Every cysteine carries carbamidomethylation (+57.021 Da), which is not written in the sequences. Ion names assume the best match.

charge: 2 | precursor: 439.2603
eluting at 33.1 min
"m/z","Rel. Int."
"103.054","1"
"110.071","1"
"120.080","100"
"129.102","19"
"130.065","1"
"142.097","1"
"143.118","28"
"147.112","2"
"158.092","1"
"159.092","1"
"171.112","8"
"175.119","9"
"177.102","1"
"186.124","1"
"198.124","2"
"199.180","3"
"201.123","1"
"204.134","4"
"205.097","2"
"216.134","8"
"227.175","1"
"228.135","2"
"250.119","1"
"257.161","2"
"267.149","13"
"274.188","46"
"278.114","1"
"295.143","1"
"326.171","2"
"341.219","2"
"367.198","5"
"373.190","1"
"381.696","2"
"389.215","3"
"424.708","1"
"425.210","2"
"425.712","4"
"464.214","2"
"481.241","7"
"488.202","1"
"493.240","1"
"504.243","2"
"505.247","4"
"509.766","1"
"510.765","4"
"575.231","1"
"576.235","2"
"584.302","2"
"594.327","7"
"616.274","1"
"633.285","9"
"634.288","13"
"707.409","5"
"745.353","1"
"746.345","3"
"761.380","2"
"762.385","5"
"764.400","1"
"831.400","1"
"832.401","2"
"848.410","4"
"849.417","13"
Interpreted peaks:
147.112 → y_1
204.134 → y_2
367.198 → y_3
481.241 → y_4
594.327 → y_5
707.409 → y_6
171.112 → b_2
129.102 → y_1-H2O
186.124 → y_2-H2O
464.214 → y_4-NH3
143.118 → a_2
Candidates, best first:
1. GLLINYGK | firm, 99%
PTMs: none
Molecular formula: C41H68N10O11
Mass error: -1.0 ppm
Intensity explained: 24%
Bonds covered: 6 of 7
Protein: RNA-binding protein NAB6 (NAB6, Q03735)
Location: 848-855
Protein's organism: Saccharomyces cerevisiae
Observed mass: 876.506 Da

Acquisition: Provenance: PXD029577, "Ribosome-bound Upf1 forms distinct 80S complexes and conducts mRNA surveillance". Sample origin: Saccharomyces cerevisiae. Experimental condition: method: Orbitrap Fusion Lumos, C-terminal FLAG tag dataset. For digestion, trypsin was used.